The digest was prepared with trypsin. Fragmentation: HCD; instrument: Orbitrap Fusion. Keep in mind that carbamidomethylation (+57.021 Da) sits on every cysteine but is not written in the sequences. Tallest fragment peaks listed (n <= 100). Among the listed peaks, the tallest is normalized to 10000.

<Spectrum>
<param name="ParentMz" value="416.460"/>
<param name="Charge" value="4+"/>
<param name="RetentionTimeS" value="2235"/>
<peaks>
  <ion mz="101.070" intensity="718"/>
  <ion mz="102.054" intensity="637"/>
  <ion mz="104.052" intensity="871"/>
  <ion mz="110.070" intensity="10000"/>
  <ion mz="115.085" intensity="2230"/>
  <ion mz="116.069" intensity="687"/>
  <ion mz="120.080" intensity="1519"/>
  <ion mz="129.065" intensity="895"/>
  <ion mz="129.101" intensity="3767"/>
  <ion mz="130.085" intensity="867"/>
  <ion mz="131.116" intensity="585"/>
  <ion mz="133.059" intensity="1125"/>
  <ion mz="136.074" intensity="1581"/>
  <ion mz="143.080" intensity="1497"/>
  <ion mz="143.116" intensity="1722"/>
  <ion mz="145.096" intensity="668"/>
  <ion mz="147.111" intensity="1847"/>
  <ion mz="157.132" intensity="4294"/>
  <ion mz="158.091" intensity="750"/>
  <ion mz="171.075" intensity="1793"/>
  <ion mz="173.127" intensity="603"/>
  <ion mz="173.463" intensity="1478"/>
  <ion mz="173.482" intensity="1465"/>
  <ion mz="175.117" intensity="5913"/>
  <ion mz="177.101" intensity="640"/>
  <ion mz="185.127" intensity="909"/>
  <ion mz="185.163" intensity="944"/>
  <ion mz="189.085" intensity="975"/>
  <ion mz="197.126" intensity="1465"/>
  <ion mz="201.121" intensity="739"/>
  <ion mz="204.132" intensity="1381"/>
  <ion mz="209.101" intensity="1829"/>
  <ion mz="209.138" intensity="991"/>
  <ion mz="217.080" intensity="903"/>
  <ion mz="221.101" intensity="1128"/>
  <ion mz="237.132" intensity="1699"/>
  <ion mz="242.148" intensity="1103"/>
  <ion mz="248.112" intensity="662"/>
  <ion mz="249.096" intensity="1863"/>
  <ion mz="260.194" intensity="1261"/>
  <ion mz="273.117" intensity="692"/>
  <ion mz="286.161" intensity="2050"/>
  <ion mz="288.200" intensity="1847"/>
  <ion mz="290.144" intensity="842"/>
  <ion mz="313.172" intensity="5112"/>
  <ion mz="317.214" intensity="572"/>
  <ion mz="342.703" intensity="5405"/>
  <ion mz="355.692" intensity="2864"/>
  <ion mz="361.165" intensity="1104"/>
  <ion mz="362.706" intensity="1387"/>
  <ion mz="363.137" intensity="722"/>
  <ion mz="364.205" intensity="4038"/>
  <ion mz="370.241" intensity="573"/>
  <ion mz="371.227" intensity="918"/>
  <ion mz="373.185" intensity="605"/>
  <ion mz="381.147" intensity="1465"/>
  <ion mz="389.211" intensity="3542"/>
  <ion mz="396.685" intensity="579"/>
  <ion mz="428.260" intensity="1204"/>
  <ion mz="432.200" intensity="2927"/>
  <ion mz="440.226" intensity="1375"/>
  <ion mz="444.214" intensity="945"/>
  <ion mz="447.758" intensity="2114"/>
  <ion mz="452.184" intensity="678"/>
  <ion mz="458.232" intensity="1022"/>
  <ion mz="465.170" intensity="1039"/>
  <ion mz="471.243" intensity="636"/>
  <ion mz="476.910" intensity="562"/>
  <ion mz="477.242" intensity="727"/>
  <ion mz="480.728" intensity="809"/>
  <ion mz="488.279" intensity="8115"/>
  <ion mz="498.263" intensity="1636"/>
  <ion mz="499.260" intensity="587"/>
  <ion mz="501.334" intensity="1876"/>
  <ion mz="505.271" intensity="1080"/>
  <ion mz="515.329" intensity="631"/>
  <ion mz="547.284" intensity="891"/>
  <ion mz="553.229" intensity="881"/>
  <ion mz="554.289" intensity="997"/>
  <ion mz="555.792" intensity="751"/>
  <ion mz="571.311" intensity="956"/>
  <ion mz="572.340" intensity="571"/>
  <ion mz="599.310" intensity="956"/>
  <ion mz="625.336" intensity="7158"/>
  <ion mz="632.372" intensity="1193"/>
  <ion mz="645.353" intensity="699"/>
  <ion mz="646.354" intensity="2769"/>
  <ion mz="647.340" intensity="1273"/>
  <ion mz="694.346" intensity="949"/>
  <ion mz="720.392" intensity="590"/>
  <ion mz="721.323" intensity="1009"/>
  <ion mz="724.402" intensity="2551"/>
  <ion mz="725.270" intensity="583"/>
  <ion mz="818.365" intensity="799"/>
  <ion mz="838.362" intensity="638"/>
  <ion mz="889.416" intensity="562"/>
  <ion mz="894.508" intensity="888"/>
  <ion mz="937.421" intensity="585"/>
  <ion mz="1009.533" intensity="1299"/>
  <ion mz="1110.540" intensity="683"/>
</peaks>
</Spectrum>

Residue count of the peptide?
Residues: 15.

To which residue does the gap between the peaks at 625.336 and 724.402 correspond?
The spacing of 99.066 matches valine (V), whose residue mass is 99.068.

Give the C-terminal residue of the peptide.
R, that is, arginine.

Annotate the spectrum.
175.117 = y(1) +R | 290.144 = y(2) +D | 389.211 = y(3) +V | 488.279 = y(4) +V | 625.336 = y(5) +H | 313.172 = y(5)++ | 724.402 = y(6) +V | 362.706 = y(6)++ | 894.508 = y(8) +GI | 447.758 = y(8)++ | 1009.533 = y(9) +N[+0.9840] | 505.271 = y(9)++ | 555.792 = y(10)++ +T | 440.226 = y(12)+++ +HA | 217.080 = b(2) +TD | 553.229 = b(5) +QHA | 158.091 = y(1)-NH3 | 273.117 = y(2)-NH3 | 547.284 = y(10)-NH3++ | 465.170 = b(4)-NH3 | 189.085 = a(2) | 381.147 = internal DQH | 452.184 = internal DQHA | 101.070 = Q immonium | 110.070 = H immonium

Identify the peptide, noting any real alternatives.
* TDQHATN[+0.9840]GIVHVVDR (prob. 99%)

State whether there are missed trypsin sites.
No missed cleavages.

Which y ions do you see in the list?
y1, y2, y3, y4, y5, y6, y8, y9, y10 and y12.

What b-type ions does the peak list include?
b2 and b5.

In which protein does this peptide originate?
Transforming growth factor-beta-induced protein ig-h3 (ROHU_014466, A0A498NUS4), residues 213 to 227; it is shared, with other genes numbering 1.